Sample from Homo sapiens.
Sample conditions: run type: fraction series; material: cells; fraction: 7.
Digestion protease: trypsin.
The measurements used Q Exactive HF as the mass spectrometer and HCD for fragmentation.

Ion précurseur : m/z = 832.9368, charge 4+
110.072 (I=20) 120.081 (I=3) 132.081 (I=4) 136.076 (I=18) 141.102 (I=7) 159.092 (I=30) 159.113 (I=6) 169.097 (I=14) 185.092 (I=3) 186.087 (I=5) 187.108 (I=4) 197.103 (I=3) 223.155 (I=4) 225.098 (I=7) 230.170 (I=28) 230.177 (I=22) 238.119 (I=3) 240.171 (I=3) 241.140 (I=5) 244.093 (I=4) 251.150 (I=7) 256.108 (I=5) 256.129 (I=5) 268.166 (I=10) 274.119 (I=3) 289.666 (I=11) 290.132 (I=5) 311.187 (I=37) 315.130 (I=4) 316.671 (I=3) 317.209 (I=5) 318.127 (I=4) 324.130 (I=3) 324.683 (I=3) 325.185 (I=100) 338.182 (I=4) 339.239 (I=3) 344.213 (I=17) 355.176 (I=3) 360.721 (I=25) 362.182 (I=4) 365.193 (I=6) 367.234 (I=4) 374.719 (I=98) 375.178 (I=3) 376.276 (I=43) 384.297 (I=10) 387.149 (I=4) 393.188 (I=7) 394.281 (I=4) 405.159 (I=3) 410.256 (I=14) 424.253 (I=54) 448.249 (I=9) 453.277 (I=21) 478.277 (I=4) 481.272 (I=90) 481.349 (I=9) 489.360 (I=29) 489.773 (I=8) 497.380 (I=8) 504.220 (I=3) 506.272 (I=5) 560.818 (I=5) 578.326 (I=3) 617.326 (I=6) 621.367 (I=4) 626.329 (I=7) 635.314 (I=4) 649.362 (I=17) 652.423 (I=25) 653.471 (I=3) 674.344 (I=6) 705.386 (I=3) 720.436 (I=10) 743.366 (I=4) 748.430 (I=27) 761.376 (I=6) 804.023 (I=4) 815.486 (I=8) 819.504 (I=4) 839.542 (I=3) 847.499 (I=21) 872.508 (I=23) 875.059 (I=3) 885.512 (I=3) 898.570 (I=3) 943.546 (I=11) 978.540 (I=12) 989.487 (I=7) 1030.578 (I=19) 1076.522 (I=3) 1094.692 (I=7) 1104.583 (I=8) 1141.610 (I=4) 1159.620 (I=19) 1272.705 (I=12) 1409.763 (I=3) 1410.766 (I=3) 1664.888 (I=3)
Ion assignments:
ion	m/z
imm. H	110.072
imm. Y	136.076
internal PA-CO	141.102
imm. W	159.092
internal SV-CO	159.113
internal PA	169.097
internal AN	186.087
internal SV	187.108
internal SH-CO	197.103
internal HL-CO	223.155
internal SH	225.098
cleaved tag	230.170
internal PAS-H2O	238.119
b2^2+	241.140
internal NE	244.093
internal HL	251.150
internal WS-H2O	256.108
internal PAS	256.129
internal PAV	268.166
internal WS	274.119
b3^2+	289.666
internal MW-CO	290.132
internal ANE	315.130
b4-NH3^2+	316.671
internal MW	318.127
b4^2+	325.185
internal SHL	338.182
b1	344.213
internal PAVV	367.234
b5^2+	374.719
y1	376.276
internal MWS-H2O	387.149
internal PASH	393.188
internal MWS	405.159
b6^2+	424.253
a2	453.277
b2	481.272
y2	489.360
b7^2+	489.773
internal PASHL	506.272
b3	578.326
b9-H2O^2+	617.326
a4	621.367
b9^2+	626.329
internal PASHLE	635.314
b4	649.362
y3	652.423
y10^2+	705.386
a5	720.436
b5	748.430
y4	815.486
a6	819.504
b6	847.499
y5	872.508
y6	943.546
b7	978.540
y7	1030.578
y8-H2O	1141.610
y8	1159.620
y9	1272.705
y10	1409.763
y10 13C	1410.766
y13	1664.888
Sequence: [TMT6plex]-NHPAVVMWSVANEPASHLESAGYYLK[TMT6plex]
Posterior probability: 99%
Explained intensity: 79%
Bonds covered: 19 of 25
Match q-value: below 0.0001
Observed mass: 3327.718 Da